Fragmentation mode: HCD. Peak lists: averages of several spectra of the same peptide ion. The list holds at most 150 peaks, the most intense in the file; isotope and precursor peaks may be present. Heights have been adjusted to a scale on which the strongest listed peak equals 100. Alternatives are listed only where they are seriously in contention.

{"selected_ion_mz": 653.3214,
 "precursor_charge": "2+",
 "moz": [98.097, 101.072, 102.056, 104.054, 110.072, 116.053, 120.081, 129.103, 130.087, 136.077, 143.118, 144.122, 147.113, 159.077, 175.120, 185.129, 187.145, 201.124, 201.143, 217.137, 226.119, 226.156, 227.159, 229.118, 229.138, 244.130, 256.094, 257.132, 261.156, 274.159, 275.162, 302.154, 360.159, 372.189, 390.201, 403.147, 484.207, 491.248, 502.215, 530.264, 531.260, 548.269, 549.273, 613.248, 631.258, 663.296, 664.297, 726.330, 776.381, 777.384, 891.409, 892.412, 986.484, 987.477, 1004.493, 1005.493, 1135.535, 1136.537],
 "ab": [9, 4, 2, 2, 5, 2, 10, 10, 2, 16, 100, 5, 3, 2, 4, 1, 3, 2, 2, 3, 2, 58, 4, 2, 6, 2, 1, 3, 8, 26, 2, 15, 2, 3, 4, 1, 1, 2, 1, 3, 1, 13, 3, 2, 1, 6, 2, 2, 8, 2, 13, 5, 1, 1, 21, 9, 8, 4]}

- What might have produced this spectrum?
    (cam)-IMIDLDGTENK [85%]
  IM(cam)IDLDGTENK [10%]
Same sequence; the site is what is uncertain.

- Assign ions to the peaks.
  imm E (102.056), imm M (104.054), y1-H2O (129.103), y1-NH3 (130.087), a1 (143.118), a1+i (144.122), y1 (147.113), int. GT (159.077), int. ID-CO (201.124), int. ID (229.118), y2-NH3 (244.130), y2 (261.156), a2 (274.159), a2+i (275.162), b2 (302.154), int. MID (360.159), y3-H2O (372.189), y3 (390.201), int. DGTE (403.147), y4 (491.248), b4 (530.264), b4+i (531.260), y5 (548.269), y5+i (549.273), y6 (663.296), y6+i (664.297), y7 (776.381), y7+i (777.384), y8 (891.409), y8+i (892.412), y9-H2O (986.484), y9-H2O+i (987.477), y9 (1004.493), y9+i (1005.493), y10 (1135.535), y10+i (1136.537)

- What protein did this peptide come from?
  Enolase (eno, P0A6P9), residues 93 to 103.